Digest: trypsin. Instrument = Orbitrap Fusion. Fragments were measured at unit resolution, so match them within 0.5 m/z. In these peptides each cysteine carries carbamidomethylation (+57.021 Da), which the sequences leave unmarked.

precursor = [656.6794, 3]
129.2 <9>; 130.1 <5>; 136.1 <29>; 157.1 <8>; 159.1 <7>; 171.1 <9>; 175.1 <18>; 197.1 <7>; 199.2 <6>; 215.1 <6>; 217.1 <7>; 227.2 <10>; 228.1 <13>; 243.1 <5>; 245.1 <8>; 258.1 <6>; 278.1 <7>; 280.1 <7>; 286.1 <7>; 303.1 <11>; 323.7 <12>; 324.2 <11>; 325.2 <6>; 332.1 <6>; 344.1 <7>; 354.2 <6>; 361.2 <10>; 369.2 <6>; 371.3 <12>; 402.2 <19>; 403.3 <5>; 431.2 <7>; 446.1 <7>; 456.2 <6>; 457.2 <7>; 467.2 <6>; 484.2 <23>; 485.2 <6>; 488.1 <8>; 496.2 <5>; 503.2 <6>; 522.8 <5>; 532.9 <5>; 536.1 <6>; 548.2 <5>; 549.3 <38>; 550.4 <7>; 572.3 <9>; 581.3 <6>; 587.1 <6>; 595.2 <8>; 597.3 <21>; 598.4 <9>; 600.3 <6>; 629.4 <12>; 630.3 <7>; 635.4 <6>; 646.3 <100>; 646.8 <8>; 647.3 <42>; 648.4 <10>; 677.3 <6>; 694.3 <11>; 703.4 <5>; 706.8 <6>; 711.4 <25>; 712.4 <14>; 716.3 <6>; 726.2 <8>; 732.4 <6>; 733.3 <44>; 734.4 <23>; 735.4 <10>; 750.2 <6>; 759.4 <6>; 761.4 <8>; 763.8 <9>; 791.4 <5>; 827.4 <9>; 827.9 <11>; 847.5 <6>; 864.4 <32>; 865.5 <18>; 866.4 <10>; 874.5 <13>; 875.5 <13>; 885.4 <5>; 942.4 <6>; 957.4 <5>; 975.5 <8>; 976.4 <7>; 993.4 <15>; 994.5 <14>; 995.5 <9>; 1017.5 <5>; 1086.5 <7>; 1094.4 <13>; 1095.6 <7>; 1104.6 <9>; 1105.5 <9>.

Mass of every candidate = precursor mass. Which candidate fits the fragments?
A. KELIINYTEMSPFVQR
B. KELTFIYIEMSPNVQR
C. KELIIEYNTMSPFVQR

A, that is, KELIINYTEMSPFVQR. For the b and y ions, the match counts are 23 for A, 7 for B and 16 for C.

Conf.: almost certain, 99%
Fragment matches:
- 175.1: y1+
- 303.1: y2+
- 402.2: y3+
- 549.3: y4+
- 646.3: y5+
- 323.7: y5++
- 733.3: y6+
- 864.4: y7+
- 993.4: y8+
- 1094.4: y9+
- 629.4: y10++
- 258.1: b2+
- 371.3: b3+
- 484.2: b4+
- 597.3: b5+
- 711.4: b6+
- 874.5: b7+
- 1104.6: b9+
- 157.1: y1-H2O+
- 286.1: y2-NH3+
- 354.2: b3-NH3+
- 467.2: b4-NH3+
- 694.3: b6-NH3+
- 1086.5: b9-H2O+
- 975.5: b8+ or y8-H2O+
- 136.1: immonium Y
- 403.3: y3+ 13C
- 485.2: b4+ 13C
- 550.4: y4+ 13C
- 598.4: b5+ 13C
- 712.4: b6+ 13C
- 734.4: y6+ 13C
- 865.5: y7+ 13C
- 1095.6: y9+ 13C